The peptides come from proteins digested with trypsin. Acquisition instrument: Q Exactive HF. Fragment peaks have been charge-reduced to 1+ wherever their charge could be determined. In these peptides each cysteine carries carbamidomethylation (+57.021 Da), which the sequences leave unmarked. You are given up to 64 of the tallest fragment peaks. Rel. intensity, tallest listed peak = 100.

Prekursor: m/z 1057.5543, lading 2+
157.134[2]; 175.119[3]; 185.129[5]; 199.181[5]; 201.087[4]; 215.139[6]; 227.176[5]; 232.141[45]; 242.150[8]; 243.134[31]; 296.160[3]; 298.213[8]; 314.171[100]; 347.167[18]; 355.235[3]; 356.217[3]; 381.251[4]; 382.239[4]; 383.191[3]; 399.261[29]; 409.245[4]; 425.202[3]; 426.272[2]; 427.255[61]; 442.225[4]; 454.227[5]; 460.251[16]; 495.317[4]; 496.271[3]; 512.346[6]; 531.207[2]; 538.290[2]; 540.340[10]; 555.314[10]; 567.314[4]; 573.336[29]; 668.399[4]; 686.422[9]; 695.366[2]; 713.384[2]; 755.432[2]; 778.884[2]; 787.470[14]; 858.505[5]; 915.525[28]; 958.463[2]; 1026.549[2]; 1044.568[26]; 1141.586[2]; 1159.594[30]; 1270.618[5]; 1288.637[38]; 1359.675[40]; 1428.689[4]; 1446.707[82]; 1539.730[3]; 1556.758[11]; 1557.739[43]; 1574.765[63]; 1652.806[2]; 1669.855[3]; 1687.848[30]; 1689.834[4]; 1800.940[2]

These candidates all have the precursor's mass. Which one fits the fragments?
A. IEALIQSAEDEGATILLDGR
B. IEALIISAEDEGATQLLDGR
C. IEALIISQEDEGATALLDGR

The answer is A. Tally of matched b and y ions: 24 for A, 12 for B and 12 for C.

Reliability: secure
Annotation: 175.119 -> y1+ +R, 232.141 -> y2+ +G, 347.167 -> y3+ +D, 460.251 -> y4+ +L, 573.336 -> y5+ +L, 686.422 -> y6+ +I, 787.470 -> y7+ +T, 858.505 -> y8+ +A, 915.525 -> y9+ +G, 1044.568 -> y10+ +E, 1159.594 -> y11+ +D, 1288.637 -> y12+ +E, 1359.675 -> y13+ +A, 1446.707 -> y14+ +S, 1574.765 -> y15+ +Q, 1687.848 -> y16+ +I, 1800.940 -> y17+ +L, 243.134 -> b2+ +IE, 314.171 -> b3+ +A, 427.255 -> b4+ +L, 540.340 -> b5+ +I, 668.399 -> b6+ +Q, 755.432 -> b7+ +S, 1428.689 -> b14+, 1026.549 -> y10-H2O+, 1141.586 -> y11-H2O+, 1270.618 -> y12-H2O+, 1556.758 -> y15-H2O+, 1557.739 -> y15-NH3+, 778.884 -> y15-H2O++, 296.160 -> b3-H2O+, 409.245 -> b4-H2O+, 215.139 -> a2+, 399.261 -> a4+, 512.346 -> a5+, 157.134 -> AL-CO internal, 185.129 -> AL internal, 199.181 -> LI-CO internal, 201.087 -> EA internal, 227.176 -> LI internal, 242.150 -> IQ internal, 298.213 -> ALI internal, 355.235 -> LIQ internal, 426.272 -> ALIQ internal